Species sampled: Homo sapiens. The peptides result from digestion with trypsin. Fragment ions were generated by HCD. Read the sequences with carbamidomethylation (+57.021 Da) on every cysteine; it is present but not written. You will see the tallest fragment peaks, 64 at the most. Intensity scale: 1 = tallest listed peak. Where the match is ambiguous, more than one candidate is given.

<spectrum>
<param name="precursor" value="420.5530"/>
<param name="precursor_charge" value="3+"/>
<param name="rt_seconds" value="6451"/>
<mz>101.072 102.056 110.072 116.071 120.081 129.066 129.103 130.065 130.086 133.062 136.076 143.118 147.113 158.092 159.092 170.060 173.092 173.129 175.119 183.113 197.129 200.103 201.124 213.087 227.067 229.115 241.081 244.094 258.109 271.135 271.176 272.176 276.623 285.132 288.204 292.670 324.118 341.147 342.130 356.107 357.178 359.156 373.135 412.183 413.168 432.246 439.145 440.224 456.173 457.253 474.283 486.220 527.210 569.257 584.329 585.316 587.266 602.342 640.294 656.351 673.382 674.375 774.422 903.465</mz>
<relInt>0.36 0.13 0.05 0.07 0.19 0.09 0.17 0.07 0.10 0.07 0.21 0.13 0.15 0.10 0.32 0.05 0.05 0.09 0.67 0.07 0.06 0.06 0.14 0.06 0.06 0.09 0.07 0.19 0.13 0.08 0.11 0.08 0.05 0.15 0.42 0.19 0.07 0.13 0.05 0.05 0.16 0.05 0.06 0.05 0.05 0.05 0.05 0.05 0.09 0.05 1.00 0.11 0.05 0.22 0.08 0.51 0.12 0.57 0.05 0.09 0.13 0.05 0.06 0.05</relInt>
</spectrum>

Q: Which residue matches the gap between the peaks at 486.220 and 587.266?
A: A residue mass of 101.048, that of threonine (T), matches the observed gap of 101.046.

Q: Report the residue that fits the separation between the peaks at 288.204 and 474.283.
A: Observed 186.079, residue mass 186.079, matched to tryptophan (W).

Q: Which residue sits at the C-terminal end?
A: Residue: arginine (R).

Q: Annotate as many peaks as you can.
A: 175.119 (y1), 288.204 (y2), 474.283 (y3), 602.342 (y4), 673.382 (y5), 774.422 (y6), 903.465 (y7), 229.115 (b2), 357.178 (b3), 486.220 (b4), 587.266 (b5), 158.092 (y1-NH3), 271.176 (y2-NH3), 457.253 (y3-NH3), 584.329 (y4-H2O), 585.316 (y4-NH3), 656.351 (y5-NH3), 569.257 (b5-H2O), 640.294 (b6-H2O), 201.124 (a2), 173.092 (internal TA), 200.103 (internal AQ), 244.094 (internal DQ), 258.109 (internal QE), 341.147 (internal QET-H2O), 359.156 (internal QET), 373.135 (internal DQE), 101.072 (immonium Q), 102.056 (immonium E), 159.092 (immonium W)

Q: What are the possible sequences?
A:
* LDQETAQWLR, confident, 99%